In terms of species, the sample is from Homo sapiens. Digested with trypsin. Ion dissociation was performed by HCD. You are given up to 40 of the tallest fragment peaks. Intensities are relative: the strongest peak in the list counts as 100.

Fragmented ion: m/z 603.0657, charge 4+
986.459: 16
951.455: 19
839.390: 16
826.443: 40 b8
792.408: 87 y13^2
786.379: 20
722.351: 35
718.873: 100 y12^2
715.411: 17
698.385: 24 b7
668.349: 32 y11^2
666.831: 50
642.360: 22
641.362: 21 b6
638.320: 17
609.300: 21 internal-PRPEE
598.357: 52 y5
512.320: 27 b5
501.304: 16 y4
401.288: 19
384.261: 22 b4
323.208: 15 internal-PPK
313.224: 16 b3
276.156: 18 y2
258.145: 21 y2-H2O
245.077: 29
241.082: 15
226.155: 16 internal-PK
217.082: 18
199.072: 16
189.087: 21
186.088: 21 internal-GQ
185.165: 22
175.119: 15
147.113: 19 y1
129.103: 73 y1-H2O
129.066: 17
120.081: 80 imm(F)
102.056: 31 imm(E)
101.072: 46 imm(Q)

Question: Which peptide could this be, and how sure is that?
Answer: {"KLAAQEGQFTEPRPEEPPKEK": "very high, 99%"}

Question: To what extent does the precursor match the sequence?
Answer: The m/z should be 603.0657 in theory, so the error is 0.0 ppm.

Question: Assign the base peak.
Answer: m/z: 718.873 | Ion: y12^2 | Description: the last 12 residues (TEPRPEEPPKEK), charge 2+